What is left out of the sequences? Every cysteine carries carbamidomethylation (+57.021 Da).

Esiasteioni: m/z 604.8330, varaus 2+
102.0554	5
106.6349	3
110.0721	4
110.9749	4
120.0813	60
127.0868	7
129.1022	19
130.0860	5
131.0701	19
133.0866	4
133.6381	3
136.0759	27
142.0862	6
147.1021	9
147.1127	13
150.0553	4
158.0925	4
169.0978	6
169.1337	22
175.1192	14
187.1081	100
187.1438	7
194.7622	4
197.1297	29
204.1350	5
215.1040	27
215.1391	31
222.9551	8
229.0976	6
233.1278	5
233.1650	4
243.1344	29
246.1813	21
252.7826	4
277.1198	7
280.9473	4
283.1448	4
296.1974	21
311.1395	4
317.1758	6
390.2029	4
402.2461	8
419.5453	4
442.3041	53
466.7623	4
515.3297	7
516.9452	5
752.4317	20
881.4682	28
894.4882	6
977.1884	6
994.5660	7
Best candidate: DVIEFYPVVK, probability 0.99
Mods: none
Elemental formula: C59H89N11O16
Cleavages seen: 6 of 9
Protein: OmpA protein (TPE_0484, S5ZSC2)
Protein positions: 817-826
Measured neutral mass: 1207.651 Da
Marked peaks: immonium E at 102.0554, immonium F at 120.0813, y1-18 at 129.1022, y1-17 at 130.0860, immonium Y at 136.0759, y1 at 147.1127, int. PV-28 at 169.1337, a2 at 187.1081, int. PV at 197.1297, b2 at 215.1040, int. IE-28 at 215.1391, int. IE at 243.1344, y2 at 246.1813, int. EF at 277.1198, int. FY-28 at 283.1448, int. PVV at 296.1974, int. FY at 311.1395, int. IEF at 390.2029, y4 at 442.3041, y6 at 752.4317, y7 at 881.4682, y8 at 994.5660

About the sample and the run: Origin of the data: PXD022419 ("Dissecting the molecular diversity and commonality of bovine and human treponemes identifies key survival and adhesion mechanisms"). Sample details: organism: Treponema pedis; material: cell pellet. Enzyme used for proteolysis: trypsin. Instrument of acquisition: Q Exactive.